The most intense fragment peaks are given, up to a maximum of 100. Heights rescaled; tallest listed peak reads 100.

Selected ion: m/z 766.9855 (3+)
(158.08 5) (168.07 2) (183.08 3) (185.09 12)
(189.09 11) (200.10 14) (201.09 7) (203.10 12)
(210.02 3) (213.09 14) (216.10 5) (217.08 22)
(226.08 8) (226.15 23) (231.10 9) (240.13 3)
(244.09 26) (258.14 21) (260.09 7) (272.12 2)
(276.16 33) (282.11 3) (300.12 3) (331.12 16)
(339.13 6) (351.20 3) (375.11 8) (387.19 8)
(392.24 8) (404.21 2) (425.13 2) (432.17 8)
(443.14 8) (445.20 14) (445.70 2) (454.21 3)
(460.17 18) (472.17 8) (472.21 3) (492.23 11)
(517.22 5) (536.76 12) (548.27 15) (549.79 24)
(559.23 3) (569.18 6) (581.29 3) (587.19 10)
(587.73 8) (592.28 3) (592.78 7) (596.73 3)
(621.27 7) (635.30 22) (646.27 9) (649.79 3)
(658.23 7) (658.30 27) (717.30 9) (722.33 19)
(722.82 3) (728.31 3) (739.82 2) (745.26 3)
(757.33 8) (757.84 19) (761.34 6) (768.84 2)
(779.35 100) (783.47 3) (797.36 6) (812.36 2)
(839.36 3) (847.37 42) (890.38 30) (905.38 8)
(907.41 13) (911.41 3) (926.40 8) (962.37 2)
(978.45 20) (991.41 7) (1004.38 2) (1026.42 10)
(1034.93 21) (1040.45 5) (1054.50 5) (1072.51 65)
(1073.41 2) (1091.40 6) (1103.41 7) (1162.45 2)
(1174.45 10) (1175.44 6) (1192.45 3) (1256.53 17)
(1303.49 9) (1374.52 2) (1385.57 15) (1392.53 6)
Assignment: ETSGDDASKDDAEAQGSSGSQEK (99%)
Modifications: none; Molecular formula: C87H139N27O46; Theoretical neutral mass: 2297.9368 Da; Mass error: -0.9 ppm; Observed mass: 2297.935 Da; Residues whose order the peaks leave open: E1-T2, G4-D5, D6-A7, K9-A12, G19-S20, E22-K23
Annotation:
276.16,y2
404.21,y3
548.27,y5
635.30,y6
722.33,y7
779.35,y8
907.41,y9
454.21,y9^2
978.45,y10
768.84,y15^2
812.36,y16^2
905.38,y18^2
991.41,y20^2
1034.93,y21^2
231.10,b2
1192.45,b12
596.73,b12^2
1392.53,b14
258.14,y2-18
387.19,y3-17
761.34,y8-18
890.38,y9-17
445.20,y9-18^2
445.70,y9-17^2
839.36,y17-17^2
1026.42,y21-17^2
213.09,b2-18
300.12,b3-18
472.17,b5-18
587.19,b6-18
658.23,b7-18
745.26,b8-18
1103.41,b11-18
1174.45,b12-18
1175.44,b12-17
587.73,b12-18^2
1303.49,b13-18
1374.52,b14-18
203.10,a2
183.08,int AE-18
189.09,int TS
200.10,int AQ
201.09,int AE
216.10,int SQ
260.09,int SGD
272.12,int AEA
375.11,int SGDD

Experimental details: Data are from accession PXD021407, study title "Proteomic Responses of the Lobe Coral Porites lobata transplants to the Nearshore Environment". The specimen is from Porites lobata. Recorded for this sample: material: coral fragment; extract: host S9 post-mitochondrial protein fraction, tryptic digest. The enzyme used for digestion was trypsin. MS instrument: Q Exactive | fragmentation: HCD.